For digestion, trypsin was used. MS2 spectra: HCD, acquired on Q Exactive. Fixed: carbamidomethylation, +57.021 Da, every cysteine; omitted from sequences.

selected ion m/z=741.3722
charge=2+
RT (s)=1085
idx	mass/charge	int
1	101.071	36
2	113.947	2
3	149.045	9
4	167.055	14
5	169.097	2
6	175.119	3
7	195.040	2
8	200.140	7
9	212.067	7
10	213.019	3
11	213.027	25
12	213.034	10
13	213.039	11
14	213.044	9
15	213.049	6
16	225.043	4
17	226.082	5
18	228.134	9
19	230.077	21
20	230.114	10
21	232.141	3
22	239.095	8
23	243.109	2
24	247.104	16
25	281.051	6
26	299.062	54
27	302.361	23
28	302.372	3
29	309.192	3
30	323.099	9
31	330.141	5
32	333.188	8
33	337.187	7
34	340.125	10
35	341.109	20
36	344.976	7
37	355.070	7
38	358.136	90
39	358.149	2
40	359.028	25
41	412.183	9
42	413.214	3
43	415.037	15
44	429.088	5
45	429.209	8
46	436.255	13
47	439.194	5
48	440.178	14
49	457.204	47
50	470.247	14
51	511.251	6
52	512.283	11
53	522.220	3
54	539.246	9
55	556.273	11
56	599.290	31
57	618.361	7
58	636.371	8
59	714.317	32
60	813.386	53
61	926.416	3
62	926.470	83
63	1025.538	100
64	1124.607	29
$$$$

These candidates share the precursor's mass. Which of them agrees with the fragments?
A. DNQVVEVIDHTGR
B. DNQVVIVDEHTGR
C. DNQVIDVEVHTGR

Answer: B
Matched b and y fragment ions: 11 for A, 14 for B and 9 for C.

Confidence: confident
Annotation: 175.119: y1, 232.141: y2, 333.188: y3, 470.247: y4, 599.290: y5, 714.317: y6, 813.386: y7, 926.470: y8, 1025.538: y9, 1124.607: y10, 230.077: b2, 358.136: b3, 457.204: b4, 556.273: b5, 212.067: b2-18, 213.049: b2-17, 340.125: b3-18, 341.109: b3-17, 439.194: b4-18, 440.178: b4-17, 539.246: b5-17, 330.141: a3, 429.209: a4, 200.140: internal QV-28, 228.134: internal QV, 243.109: internal NQ, 101.071: Q immonium